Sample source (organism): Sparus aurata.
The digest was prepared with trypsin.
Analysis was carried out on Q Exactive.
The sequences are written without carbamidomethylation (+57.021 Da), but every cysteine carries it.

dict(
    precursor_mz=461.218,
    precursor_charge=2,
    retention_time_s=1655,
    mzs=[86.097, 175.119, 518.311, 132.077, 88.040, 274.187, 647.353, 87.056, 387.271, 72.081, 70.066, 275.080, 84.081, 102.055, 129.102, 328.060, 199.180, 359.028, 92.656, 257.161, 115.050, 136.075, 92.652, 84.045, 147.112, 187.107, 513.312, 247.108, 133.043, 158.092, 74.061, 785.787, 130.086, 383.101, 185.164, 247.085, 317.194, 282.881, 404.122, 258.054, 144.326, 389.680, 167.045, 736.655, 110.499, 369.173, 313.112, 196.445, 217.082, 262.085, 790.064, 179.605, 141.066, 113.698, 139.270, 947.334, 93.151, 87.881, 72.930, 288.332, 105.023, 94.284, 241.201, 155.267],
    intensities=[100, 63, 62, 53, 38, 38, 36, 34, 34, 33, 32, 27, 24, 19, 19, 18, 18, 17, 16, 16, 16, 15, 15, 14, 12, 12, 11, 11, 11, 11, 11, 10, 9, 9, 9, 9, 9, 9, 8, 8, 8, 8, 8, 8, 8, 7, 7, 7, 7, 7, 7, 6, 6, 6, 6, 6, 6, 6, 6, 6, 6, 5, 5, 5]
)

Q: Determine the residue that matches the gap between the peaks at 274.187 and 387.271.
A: Gap: 113.084 | Match: leucine or isoleucine (L/I) | Residue mass: 113.084

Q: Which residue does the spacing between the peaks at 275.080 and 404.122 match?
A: The spacing of 129.042 matches glutamate (E), whose residue mass is 129.043.

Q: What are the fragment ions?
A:
y(1): 175.119
y(2): 274.187
y(3): 387.271
y(4): 518.311
y(5): 647.353
b(2): 275.080
b(3): 404.122
y(1)-NH3: 158.092
y(2)-NH3: 257.161
b(2)-NH3: 258.054
a(1): 87.056
a(2): 247.085
Imm-V: 72.081
Imm-E-H2O: 84.045
Imm-L/I: 86.097
Imm-E: 102.055
Imm-C(cam): 133.043

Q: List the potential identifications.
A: NCEMIVR
Confidence: 0.99
Also possible: none close

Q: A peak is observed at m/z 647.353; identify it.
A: For m/z 647.353, the assignment is y(5): the last 5 residues (EMIVR), charge 1+.

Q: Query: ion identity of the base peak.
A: The ion at m/z 86.097 is Imm-L/I, corresponding to the immonium ion of leucine or isoleucine.

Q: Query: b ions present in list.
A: b2 and b3.

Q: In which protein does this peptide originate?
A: C1q domain-containing protein (LOC115590224, A0A671W0M6), residues 134 to 140; it is shared, with other genes numbering 1.